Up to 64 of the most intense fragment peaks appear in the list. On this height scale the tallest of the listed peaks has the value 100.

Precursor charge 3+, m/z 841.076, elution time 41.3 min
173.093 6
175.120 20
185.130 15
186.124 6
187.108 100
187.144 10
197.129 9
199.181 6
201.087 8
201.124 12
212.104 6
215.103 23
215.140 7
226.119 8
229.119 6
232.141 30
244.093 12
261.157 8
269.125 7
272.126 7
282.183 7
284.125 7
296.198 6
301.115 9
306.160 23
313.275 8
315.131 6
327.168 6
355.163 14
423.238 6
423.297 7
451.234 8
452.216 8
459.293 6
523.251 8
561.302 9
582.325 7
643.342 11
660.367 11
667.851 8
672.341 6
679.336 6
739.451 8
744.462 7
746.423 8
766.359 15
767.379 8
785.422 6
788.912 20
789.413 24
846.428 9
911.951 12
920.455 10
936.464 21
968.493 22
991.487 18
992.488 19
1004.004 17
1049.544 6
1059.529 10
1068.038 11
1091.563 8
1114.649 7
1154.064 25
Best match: DVGDQALMDLERELGISLMEMR
Confidence: firm, 99%
Close rivals: none in contention
PTMs: none
Molecular formula: C104H177N29O37S3
Calculated mass: 2520.2022 Da
Backbone bonds with an ion: 15 of 21
Species: Nitrospira moscoviensis
Order not fixed by the main ion series: D1-V2, L10-E11, R12-E13, G15-I16, L18-E20
Fragment annotation:
173.093 6 ?
175.120 20 y1
185.130 15 int AL
186.124 6 ?
187.108 100 a2
187.144 10 ?
197.129 9 ?
199.181 6 ?
201.087 8 ?
201.124 12 int IS
212.104 6 ?
215.103 23 b2
215.140 7 ?
226.119 8 ?
229.119 6 int DL
232.141 30 ?
244.093 12 int DQ
261.157 8 ?
269.125 7 ?
272.126 7 b3
282.183 7 ?
284.125 7 ?
296.198 6 ?
301.115 9 int GDQ
306.160 23 y2
313.275 8 ?
315.131 6 int DQA
327.168 6 ?
355.163 14 ?
423.238 6 ?
423.297 7 ?
451.234 8 ?
452.216 8 ?
459.293 6 ?
523.251 8 ?
561.302 9 ?
582.325 7 ?
643.342 11 ?
660.367 11 ?
667.851 8 y11++
672.341 6 ?
679.336 6 y5
739.451 8 ?
744.462 7 ?
746.423 8 ?
766.359 15 y6
767.379 8 ?
785.422 6 ?
788.912 20 y13++
789.413 24 y13++ iso1
846.428 9 y14++
911.951 12 y15++
920.455 10 ?
936.464 21 y8
968.493 22 y16++
991.487 18 ?
992.488 19 ?
1004.004 17 y17++
1049.544 6 y9
1059.529 10 y18-NH3++
1068.038 11 y18++
1091.563 8 ?
1114.649 7 ?
1154.064 25 y20++

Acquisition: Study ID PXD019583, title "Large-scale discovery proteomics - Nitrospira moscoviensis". Sample organism: Nitrospira moscoviensis. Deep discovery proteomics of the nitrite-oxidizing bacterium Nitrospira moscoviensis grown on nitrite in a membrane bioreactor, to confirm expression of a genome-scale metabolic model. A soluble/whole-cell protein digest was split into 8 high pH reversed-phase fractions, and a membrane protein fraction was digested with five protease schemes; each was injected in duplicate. Experimental condition: strain: M-1; genome: NZ_CP011801.1; material: cells; medium: NOB mineral salts medium with nitrite; setting: membrane bioreactor, steady state; extract: membrane protein fraction (DDM solubilised). Peptides were produced with trypsin as the protease. Mass spectrometer: Q Exactive.